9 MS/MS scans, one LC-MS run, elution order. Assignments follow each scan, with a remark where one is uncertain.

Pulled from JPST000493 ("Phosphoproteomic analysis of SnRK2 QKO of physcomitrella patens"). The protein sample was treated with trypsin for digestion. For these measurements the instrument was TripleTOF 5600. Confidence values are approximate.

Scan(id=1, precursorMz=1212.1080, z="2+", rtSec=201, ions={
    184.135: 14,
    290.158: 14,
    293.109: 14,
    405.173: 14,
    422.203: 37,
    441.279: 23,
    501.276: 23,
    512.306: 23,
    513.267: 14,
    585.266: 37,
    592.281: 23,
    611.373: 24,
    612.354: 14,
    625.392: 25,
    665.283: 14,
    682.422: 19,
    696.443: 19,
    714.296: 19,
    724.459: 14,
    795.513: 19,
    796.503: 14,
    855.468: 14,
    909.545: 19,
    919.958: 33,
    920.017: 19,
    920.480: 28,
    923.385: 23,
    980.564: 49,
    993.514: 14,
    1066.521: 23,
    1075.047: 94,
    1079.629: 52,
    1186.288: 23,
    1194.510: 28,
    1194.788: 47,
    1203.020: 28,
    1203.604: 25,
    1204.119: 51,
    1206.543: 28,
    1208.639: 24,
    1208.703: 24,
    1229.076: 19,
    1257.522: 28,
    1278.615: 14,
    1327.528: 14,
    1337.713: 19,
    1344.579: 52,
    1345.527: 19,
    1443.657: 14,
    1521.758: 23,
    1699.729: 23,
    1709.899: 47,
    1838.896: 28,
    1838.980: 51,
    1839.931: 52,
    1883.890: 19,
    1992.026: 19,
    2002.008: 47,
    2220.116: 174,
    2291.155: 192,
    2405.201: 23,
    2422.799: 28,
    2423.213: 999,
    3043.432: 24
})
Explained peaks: y4 = 422.203, y5 +Y = 585.266, y6 +E = 714.296, y11 = 1257.522, y12 +S = 1344.579, y13 +V = 1443.657, y16 +ANA = 1699.729, y18 +AI = 1883.890, b4 = 441.279, b6 +VA = 611.373, b7 +I = 724.459, b8 +A = 795.513, b9 +N = 909.545, b10 +A = 980.564, b11 +V = 1079.629, b17 = 1709.899, b17²⁺ = 855.468, b18 +E = 1838.980, b19 +Y = 2002.008, b20²⁺ +F = 1075.047, b21 +A = 2220.116, b22 +A = 2291.155, y4-NH3 = 405.173, y12-NH3 = 1327.528, b20-NH3²⁺ = 1066.521, p-NH3²⁺ = 1203.604, p = 2423.213
Leading candidate: LVEVVAIANAVSGNKDEEYFAAN
Probability correct: 0.99
Alternatives: n/a
Molecular formula: C107H167N27O37; Bonds covered: 15 of 22; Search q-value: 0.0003; Precursor neutral mass: 2422.201 Da

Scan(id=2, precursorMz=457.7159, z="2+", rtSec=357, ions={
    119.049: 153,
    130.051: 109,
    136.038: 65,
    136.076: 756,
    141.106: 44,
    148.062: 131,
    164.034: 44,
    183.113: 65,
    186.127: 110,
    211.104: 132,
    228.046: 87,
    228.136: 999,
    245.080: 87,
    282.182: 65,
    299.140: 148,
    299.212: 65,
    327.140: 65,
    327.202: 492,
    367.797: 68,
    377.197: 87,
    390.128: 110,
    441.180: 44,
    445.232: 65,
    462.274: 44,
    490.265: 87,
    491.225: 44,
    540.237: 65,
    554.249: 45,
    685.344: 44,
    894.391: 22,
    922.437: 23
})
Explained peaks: y1 +E = 148.062, b2 +IN = 228.136, b3 +V = 327.202, b4 +Y = 490.265, y1-H2O = 130.051, y2-NH3 = 245.080, b2-NH3 = 211.104, a3 = 299.212, a4 = 462.274, YYN internal = 441.180, Y immonium = 136.076
Leading candidate: INVYYNE
Probability correct: 0.75
Alternatives: LNVYYNE, probability 0.15
The sequence fits with Ile and with Leu.
Precursor neutral mass: 913.417 Da

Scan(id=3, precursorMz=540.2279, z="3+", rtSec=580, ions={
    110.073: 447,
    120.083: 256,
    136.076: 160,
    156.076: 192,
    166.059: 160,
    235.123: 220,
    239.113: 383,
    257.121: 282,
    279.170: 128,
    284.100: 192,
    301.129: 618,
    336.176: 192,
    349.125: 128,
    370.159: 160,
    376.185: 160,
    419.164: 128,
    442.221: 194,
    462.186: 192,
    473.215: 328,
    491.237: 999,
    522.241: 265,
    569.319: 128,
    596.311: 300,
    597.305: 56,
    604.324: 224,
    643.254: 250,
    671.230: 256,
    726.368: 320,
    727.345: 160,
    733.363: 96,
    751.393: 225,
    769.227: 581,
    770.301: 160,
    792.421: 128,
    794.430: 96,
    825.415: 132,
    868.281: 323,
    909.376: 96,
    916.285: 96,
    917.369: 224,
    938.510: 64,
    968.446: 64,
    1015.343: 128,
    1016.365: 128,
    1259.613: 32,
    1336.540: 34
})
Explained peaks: y1 +H = 156.076, y2 +T = 257.121, y4 +PH = 491.237, y5 +L = 604.324, y6 +F = 751.393, b2 +YH = 301.129, b6 = 769.227, b7 +V = 868.281, b8 +F = 1015.343, y2-H2O = 239.113, b6-H3PO4 = 671.230, b7-H3PO4 = 770.301, b8-H3PO4 = 917.369, EVF internal = 376.185, H immonium = 110.073, F immonium = 120.083, Y immonium = 136.076
Leading candidate: YHS[+79.9663]DGEVFLPHTH
Probability correct: 0.99
Alternatives: n/a
Molecular formula: C70H96N19O24P; Bonds covered: 7 of 12; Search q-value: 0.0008; Precursor neutral mass: 1617.662 Da

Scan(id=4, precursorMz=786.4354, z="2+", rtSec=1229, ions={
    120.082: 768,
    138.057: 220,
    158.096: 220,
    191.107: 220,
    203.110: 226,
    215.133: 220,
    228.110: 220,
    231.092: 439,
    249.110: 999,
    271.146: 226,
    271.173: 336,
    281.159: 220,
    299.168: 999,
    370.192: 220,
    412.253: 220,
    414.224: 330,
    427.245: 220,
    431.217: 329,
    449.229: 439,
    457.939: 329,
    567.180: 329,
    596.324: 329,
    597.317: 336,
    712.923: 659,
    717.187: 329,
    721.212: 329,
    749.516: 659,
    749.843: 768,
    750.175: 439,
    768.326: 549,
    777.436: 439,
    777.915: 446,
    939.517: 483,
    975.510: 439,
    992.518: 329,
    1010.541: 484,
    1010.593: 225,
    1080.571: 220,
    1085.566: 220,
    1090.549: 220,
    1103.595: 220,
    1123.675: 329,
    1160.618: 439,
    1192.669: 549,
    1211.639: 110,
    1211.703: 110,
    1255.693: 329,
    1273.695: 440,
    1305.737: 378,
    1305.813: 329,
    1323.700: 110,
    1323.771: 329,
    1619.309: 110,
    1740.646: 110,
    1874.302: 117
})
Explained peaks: y2 +TE = 249.110, y4 +SL = 449.229, y12 = 1103.595, y13 +G = 1160.618, y14 +L = 1273.695, b3 +NAL = 299.168, b4 +L = 412.253, b11 = 939.517, b15 = 1323.771, y4-H2O = 431.217, y12-H2O = 1085.566, y14-H2O = 1255.693, b3-H2O = 281.159, b14-H2O = 1192.669, b15-H2O = 1305.737, a3 = 271.173, p-H2O²⁺ = 777.436, p-NH3²⁺ = 777.915
Leading candidate: NALLGGALTGAALSLTE
Probability correct: 0.85
Alternatives: n/a
Molecular formula: C68H118N18O24; Bonds covered: 6 of 16; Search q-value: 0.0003; Precursor neutral mass: 1570.856 Da

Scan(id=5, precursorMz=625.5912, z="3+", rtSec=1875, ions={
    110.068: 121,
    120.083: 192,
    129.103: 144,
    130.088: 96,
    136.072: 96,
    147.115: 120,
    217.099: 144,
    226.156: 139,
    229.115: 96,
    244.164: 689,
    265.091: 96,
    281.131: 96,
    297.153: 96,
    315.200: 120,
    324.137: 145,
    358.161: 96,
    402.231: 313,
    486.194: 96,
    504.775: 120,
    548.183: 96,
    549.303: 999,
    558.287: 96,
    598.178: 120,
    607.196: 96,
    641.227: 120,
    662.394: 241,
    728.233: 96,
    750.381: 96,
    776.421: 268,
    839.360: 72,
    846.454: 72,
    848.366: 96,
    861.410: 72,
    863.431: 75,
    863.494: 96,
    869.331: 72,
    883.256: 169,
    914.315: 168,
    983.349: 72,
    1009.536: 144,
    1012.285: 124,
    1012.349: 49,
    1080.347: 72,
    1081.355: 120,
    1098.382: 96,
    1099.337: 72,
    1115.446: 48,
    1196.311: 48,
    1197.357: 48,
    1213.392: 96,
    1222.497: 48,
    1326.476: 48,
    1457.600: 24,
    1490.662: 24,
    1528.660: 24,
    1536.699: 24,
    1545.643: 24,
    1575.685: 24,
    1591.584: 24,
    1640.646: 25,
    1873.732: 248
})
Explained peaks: y1 +K = 147.115, y2 +P = 244.164, y3 +A = 315.200, y4 +S = 402.231, y5 +F = 549.303, y6 +I = 662.394, y7 +N = 776.421, b8 = 883.256, b9 +E = 1012.285, b10 +S = 1099.337, b11 +N = 1213.392, b11²⁺ = 607.196, b12 +I = 1326.476, y1-H2O = 129.103, y1-NH3 = 130.088, y2-H2O = 226.156, y14-H3PO4 = 1575.685, b9-H3PO4 = 914.315, b11-H2O²⁺ = 598.178, F immonium = 120.083
Leading candidate: GSGFHS[+79.9663]DDESNIFSAPK
Probability correct: 0.60
Alternatives: GS[+79.9663]GFHSDDESNIFSAPK, probability 0.35
These differ only in where the modification sits.
Precursor neutral mass: 1873.752 Da

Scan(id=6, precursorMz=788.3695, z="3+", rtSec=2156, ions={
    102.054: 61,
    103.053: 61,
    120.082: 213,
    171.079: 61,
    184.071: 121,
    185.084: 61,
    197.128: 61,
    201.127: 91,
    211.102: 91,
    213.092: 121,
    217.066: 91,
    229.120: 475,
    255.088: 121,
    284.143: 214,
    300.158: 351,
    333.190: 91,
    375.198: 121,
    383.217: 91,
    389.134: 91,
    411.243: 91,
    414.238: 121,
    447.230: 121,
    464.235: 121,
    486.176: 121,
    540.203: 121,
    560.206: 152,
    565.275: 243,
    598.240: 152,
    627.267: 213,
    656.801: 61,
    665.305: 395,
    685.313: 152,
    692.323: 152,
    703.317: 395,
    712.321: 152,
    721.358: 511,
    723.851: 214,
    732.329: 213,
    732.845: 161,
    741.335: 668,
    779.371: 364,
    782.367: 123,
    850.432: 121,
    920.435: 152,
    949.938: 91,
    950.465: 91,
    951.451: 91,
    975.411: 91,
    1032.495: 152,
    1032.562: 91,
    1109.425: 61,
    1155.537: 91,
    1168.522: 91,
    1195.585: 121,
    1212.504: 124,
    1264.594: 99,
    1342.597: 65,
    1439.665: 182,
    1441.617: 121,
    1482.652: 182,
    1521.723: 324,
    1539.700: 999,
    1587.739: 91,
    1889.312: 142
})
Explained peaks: y3 +TGR = 333.190, y4 +M = 464.235, y5 +T = 565.275, y7 +GV = 721.358, y9 +TE = 951.451, b2 +VP = 197.128, b9 = 1032.495, b10 +Y = 1195.585, y12-H2O²⁺ = 656.801, b11-H2O = 1264.594, p-NH3³⁺ = 782.367, E immonium = 102.054, F immonium = 120.082
Leading candidate: VPDFVETMIYSETEGVTMTGR as its M+1 isotope
Probability correct: 0.90
Alternatives: n/a
Molecular formula: C102H160N24O36S2; Bonds covered: 8 of 20; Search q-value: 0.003; Precursor neutral mass: 2362.087 Da (M+1 peak)

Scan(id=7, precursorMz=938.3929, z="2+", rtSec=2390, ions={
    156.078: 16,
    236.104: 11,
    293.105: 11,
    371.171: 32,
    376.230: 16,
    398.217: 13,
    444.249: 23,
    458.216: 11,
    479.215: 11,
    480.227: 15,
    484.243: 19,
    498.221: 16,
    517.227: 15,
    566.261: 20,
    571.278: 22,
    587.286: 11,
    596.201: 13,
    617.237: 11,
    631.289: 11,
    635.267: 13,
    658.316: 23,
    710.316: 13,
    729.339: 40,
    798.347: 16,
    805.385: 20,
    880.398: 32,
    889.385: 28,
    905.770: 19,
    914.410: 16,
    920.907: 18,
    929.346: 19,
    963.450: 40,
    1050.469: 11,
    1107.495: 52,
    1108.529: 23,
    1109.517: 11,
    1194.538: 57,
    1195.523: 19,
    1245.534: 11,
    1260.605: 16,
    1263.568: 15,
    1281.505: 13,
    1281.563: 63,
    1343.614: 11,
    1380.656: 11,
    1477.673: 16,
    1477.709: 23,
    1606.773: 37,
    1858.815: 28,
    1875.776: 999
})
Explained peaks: y1 +H = 156.078, y4 +GSA = 371.171, y5 +L = 484.243, y6 +S = 571.278, y7 +S = 658.316, y8 +A = 729.339, y10 +SF = 963.450, y11 +S = 1050.469, y12 +G = 1107.495, y13 +S = 1194.538, y14 +S = 1281.563, y15 +V = 1380.656, y16 +P = 1477.709, y14-H2O = 1263.568, p = 1875.776
Leading candidate: SGSS[+79.9663]PVSSGSSFASSLGSAH
Probability correct: 0.55
Alternatives: S[+79.9663]GSSPVSSGSSFASSLGSAH, probability 0.20; SGS[+79.9663]SPVSSGSSFASSLGSAH, probability 0.20
These differ only in where the modification sits.
Precursor neutral mass: 1874.771 Da

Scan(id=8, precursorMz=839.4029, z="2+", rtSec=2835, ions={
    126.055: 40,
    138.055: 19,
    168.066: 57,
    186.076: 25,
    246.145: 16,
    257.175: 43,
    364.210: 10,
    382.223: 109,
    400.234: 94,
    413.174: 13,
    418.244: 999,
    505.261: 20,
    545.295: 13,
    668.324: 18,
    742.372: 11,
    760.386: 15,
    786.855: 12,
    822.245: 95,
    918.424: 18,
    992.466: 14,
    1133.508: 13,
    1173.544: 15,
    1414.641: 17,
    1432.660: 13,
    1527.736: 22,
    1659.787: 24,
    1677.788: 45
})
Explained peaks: y2 +LN = 246.145, y5 +TGT = 505.261, y6 +Y = 668.324, y8 +SY = 918.424, y11 +SGA = 1133.508, b6 = 545.295, b9 +SGA = 760.386, b12 +SYY = 1173.544, b15 +TGT = 1432.660, b9-H2O = 742.372, b11-H2O = 992.466, b15-H2O = 1414.641, b16-H2O = 1527.736, p = 1677.788
Leading candidate: TVSSGISGASYYTGTLN
Probability correct: 0.90
Alternatives: n/a
Molecular formula: C72H112N18O28; Bonds covered: 5 of 16; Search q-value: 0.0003; Precursor neutral mass: 1676.791 Da

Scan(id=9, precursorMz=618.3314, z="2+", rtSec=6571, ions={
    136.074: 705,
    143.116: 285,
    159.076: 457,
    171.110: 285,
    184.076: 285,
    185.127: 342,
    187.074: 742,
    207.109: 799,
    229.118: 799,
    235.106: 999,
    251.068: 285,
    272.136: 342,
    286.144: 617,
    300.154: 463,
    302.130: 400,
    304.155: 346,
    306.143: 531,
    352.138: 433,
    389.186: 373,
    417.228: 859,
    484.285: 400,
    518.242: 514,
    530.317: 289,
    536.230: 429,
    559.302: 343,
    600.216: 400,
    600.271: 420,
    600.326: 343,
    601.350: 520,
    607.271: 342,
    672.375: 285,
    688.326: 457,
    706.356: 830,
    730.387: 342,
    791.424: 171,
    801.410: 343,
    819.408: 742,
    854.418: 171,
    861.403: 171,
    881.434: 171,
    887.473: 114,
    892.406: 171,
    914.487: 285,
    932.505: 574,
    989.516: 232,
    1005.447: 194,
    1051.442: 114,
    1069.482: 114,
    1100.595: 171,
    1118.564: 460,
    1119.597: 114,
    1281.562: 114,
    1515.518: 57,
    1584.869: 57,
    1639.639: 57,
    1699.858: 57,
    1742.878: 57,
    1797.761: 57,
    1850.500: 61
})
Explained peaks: y4 = 417.228, y5 +L = 530.317, y6 +A = 601.350, b2 +AY = 235.106, b3 +A = 306.143, b5 +ET = 536.230, b8 +VAL = 819.408, b9 +L = 932.505, b10 +G = 989.516, b11 +E = 1118.564, y2-H2O = 229.118, b7-H2O = 688.326, b8-H2O = 801.410, b9-H2O = 914.487, a2 = 207.109, a8 = 791.424, VA-CO internal = 143.116, VA internal = 171.110, AL internal = 185.127, LGE internal = 300.154, AET internal = 302.130, Y immonium = 136.074
Leading candidate: AYAETVALLGEV
Probability correct: 0.99
Alternatives: n/a
Molecular formula: C56H90N12O19; Bonds covered: 9 of 11; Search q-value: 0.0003; Precursor neutral mass: 1234.648 Da